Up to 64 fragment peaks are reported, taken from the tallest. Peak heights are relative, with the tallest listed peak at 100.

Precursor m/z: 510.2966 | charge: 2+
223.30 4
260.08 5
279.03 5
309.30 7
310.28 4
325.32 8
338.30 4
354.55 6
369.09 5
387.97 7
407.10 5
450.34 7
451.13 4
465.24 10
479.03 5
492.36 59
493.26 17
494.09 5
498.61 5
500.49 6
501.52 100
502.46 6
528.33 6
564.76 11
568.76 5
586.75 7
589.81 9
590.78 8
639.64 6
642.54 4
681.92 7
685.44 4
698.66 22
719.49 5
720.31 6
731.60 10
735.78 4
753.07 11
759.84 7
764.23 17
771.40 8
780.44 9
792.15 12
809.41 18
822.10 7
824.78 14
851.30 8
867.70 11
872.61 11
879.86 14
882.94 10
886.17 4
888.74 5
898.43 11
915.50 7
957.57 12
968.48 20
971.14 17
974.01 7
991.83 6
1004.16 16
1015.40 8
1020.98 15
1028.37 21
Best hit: no reliable match
Neutral mass: 1018.579 Da

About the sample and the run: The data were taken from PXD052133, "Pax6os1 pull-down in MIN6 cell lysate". Sample: Mus musculus. Sample details: strain: MIN6; material: cell lysate; treatment: RNA pull-down; bait: Pax6os1 (heavy) mixed with Slc16a1 3' UTR control (light). Proteins were cut into peptides with trypsin. Run on Orbitrap Fusion, fragmented with CID. MS2 resolution: low (0.5 m/z tolerance).